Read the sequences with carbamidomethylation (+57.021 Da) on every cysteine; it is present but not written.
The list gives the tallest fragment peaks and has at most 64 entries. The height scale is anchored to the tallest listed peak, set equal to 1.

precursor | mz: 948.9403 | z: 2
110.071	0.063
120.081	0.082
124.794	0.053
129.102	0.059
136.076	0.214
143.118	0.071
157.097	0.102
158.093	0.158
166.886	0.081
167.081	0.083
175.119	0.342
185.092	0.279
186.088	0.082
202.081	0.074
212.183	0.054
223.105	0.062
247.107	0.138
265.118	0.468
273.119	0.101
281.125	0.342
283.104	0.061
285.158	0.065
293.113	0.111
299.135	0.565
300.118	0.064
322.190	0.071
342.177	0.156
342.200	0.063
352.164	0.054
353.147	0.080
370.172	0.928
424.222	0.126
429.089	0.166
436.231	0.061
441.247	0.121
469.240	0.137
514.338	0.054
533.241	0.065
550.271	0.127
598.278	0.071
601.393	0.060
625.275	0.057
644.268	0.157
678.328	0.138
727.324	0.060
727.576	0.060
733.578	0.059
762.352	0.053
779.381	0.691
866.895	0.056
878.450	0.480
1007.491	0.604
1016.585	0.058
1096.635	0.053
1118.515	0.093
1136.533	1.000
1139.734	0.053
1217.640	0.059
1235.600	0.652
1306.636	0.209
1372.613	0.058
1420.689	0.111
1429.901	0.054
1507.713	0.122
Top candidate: EYPSNAVEEVTQNNFR
Certainty: 0.99
Modifications: none
Calculated monoisotopic mass: 1895.8650 Da
Mass error: +0.6 ppm
Share of listed intensity explained: 78%
Neutral mass: 1895.866 Da
Order taken from the database: E1-Y2
Explained peaks: y9 = 1136.533 | internal PSNA = 370.172 | y6 = 779.381 | y10 = 1235.600 | y8 = 1007.491 | internal PSN = 299.135 | y7 = 878.450 | a2 = 265.118 | y1 = 175.119 | internal PSN-H2O = 281.125 | internal PS = 185.092 | imm Y = 136.076 | y11 = 1306.636 | y1-NH3 = 158.093 | b6-H2O = 644.268 | y5 = 678.328 | internal PSNAV = 469.240 | y4 = 550.271 | y13 = 1507.713 | y12 = 1420.689 | b2 = 293.113 | internal PS-CO = 157.097 | internal SNA = 273.119 | internal PS-H2O = 167.081 | internal NA = 186.088 | imm F = 120.081 | internal SN = 202.081 | y2 = 322.190 | y4-NH3 = 533.241 | internal NAV = 285.158 | y3 = 436.231 | y6-NH3 = 762.352

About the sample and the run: organism=Homo sapiens. The spectra were recorded with HCD fragmentation.